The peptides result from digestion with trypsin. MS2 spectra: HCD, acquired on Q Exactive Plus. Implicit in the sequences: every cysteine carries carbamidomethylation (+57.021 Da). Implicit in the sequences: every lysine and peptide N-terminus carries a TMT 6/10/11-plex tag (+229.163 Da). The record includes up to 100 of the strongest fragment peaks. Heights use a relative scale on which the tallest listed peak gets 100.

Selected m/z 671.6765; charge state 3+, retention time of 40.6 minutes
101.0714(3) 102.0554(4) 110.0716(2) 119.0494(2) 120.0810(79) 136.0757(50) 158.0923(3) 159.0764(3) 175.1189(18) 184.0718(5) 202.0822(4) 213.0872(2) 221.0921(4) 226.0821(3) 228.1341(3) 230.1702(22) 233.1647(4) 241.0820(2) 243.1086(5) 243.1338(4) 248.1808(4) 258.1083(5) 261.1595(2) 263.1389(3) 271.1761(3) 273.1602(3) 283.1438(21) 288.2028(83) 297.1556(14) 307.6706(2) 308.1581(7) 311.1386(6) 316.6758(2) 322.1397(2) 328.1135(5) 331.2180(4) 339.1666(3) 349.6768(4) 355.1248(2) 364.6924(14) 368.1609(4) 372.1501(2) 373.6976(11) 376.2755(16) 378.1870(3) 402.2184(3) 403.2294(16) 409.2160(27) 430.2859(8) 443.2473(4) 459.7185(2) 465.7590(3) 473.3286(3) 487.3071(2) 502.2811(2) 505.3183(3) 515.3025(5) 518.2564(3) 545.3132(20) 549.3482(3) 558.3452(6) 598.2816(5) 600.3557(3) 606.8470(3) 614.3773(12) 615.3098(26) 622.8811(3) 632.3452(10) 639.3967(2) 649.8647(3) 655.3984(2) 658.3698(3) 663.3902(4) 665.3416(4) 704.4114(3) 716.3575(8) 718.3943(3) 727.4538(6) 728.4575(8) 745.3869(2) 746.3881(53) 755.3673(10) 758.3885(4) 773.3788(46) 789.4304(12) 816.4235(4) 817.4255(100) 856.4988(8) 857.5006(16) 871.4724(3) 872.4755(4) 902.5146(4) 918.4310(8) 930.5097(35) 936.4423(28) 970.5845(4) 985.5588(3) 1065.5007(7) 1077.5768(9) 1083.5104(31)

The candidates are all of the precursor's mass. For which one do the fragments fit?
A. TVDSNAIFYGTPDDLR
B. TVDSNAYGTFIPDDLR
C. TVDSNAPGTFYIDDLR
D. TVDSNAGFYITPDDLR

Candidate A.

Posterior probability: 0.99
Interpreted peaks: 817.4255 b6 | 288.2028 y2 | 120.0810 imm F | 746.3881 b5 | 136.0757 imm Y | 773.3788 y7 | 930.5097 b7 | 1083.5104 y9 | 936.4423 y8 | 615.3098 y5 | 230.1702 tag ion | 283.1438 int. FY-CO | 545.3132 b3 | 175.1189 y1 | 403.2294 y3 | 789.4304 a6 | 755.3673 y7-H2O | 632.3452 b4 | 1077.5768 b8 | 430.2859 b2 | 716.3575 y6 | 918.4310 y8-H2O | 1065.5007 y9-H2O | 308.1581 y5 2+ | 311.1386 int. FY | 184.0718 int. SN-H2O | 598.2816 y5-NH3 | 328.1135 int. PDD | 233.1647 int. IF-CO | 221.0921 int. YG | 202.0822 int. SN | 331.2180 b1 | 902.5146 a7 | 349.6768 y6-H2O 2+ | 368.1609 int. FYG | 718.3943 a5 | 378.1870 y7-H2O 2+ | 159.0764 int. GT | 271.1761 y2-NH3 | 518.2564 y4 | 158.0923 y1-NH3 | 213.0872 int. PD | 322.1397 int. YGT | 261.1595 int. IF | 459.7185 y8-H2O 2+